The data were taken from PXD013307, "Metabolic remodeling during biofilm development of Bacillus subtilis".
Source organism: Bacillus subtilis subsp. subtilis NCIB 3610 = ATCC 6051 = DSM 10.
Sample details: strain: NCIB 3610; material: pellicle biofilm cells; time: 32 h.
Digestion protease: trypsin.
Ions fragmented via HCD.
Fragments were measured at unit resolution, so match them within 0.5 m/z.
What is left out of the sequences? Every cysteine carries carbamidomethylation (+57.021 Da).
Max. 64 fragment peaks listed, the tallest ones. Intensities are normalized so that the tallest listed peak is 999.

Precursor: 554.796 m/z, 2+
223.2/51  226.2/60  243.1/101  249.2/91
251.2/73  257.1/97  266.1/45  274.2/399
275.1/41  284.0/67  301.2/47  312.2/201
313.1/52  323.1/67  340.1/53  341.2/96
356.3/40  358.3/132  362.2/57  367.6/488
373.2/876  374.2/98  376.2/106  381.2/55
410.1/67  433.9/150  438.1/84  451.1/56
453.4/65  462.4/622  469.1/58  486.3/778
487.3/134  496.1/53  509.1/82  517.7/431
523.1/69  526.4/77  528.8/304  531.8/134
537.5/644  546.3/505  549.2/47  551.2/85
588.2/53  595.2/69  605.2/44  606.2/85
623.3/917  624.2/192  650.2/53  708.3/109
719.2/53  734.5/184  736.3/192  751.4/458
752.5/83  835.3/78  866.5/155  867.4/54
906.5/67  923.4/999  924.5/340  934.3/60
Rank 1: GQGDQHIVVR 99%
Elemental formula: C46H77N17O15 | Monoisotopic mass: 1107.5785 Da | Bonds covered: 8 of 9 | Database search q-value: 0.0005
Explained peaks: 226.2 (b3-NH3); 243.1 (b3); 257.1 (y2-NH3); 274.2 (y2); 312.2 (y5 2+ or b6 2+); 340.1 (b4-H2O); 341.2 (b4-NH3); 356.3 (y3-NH3); 358.3 (b4); 373.2 (y3); 374.2 (y3 13C); 376.2 (y6 2+); 433.9 (y7 2+); 462.4 (y8 2+); 469.1 (b5-NH3); 486.3 (y4); 487.3 (y4 13C); 526.4 (y9 2+); 595.2 (a6); 605.2 (b6-H2O); 606.2 (b6-NH3); 623.3 (y5 or b6); 708.3 (a7); 719.2 (b7-NH3); 734.5 (y6-NH3); 736.3 (b7); 751.4 (y6); 752.5 (y6 13C); 835.3 (b8); 866.5 (y7); 867.4 (y7 13C); 923.4 (y8); 924.5 (y8 13C); 934.3 (b9)